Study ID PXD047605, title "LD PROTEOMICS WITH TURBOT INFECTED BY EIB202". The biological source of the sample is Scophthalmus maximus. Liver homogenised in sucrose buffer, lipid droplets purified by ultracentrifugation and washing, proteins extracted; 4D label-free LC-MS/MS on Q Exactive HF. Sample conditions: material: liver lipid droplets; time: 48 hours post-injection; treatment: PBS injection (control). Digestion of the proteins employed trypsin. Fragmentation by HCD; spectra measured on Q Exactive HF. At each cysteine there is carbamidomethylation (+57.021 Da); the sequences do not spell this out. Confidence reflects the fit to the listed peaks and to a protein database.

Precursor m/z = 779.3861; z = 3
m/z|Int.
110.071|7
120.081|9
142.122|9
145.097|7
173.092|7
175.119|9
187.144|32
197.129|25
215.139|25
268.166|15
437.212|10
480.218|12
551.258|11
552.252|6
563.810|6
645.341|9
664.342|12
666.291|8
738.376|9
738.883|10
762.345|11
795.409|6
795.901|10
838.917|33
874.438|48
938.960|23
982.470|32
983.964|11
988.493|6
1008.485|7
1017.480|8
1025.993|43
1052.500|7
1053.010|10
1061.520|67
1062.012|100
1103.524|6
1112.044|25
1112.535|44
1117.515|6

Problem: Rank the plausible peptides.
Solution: ITASSEASNWYSGPWRPSLAR, probability 0.99

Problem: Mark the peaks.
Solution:
y19++: 1061.520
y15++: 874.438
y18++: 1025.993
y14++: 838.917
y17++: 982.470
a2: 187.144
b2-H2O: 197.129
b2: 215.139
y20++: 1112.044
y16++: 938.960
b3-H2O: 268.166
y19-NH3++: 1053.010
y12++ isotope: 738.883
y11++: 645.341
y12++: 738.376
y1: 175.119
y18-NH3++: 1017.480
internal TA: 173.092
y19-H2O++: 1052.500
internal TA-CO: 145.097
y13++: 795.409
y20-NH3++: 1103.524
y10++: 563.810